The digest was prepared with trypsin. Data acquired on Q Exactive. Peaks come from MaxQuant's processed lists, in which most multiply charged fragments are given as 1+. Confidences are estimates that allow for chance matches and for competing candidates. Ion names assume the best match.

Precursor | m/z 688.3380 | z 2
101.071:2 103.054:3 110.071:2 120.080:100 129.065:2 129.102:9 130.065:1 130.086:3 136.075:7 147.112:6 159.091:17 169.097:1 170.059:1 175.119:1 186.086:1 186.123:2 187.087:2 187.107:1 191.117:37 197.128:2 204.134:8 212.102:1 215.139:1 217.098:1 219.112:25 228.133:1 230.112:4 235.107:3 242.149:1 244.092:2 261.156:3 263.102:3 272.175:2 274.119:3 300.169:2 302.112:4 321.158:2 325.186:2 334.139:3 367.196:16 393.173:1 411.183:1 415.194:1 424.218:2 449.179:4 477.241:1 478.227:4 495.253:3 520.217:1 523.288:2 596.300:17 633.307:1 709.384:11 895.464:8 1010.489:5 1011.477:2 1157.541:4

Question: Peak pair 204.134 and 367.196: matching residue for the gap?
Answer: The interval measures 163.062 and matches tyrosine (Y), residue mass 163.063.

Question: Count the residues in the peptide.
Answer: Peptide length = 11 residues.

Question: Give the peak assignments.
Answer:
imm Q: 101.071
imm F: 120.080
y_1-H2O: 129.102
y_1-NH3: 130.086
imm Y: 136.075
y_1: 147.112
imm W: 159.091
y_2-H2O: 186.123
y_2-NH3: 187.107
a_2: 191.117
LT-H2O internal: 197.128
y_2: 204.134
TQ-H2O internal: 212.102
LT internal: 215.139
b_2: 219.112
TQ internal: 230.112
FD-CO internal: 235.107
FD internal: 263.102
WL-CO internal: 272.175
DW-CO internal: 274.119
WL internal: 300.169
DW internal: 302.112
AFD internal: 334.139
y_3: 367.196
TQY internal: 393.173
DWL internal: 415.194
FDW internal: 449.179
y_4-H2O: 477.241
y_4-NH3: 478.227
y_4: 495.253
AFDW internal: 520.217
y_5: 596.300
y_6: 709.384
y_7: 895.464
y_8: 1010.489

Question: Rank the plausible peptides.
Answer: FAFDWLTQYGK, probability 99%

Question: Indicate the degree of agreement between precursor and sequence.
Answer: Compared with the calculated m/z (688.3377), the error amounts to +0.4 ppm.

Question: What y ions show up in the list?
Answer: y1, y2, y3, y4, y5, y6, y7 and y8.

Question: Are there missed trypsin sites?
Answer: It has none.

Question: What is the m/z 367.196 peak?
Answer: The peak at m/z 367.196 belongs to y_3, i.e. the last 3 residues (YGK), charge 1+.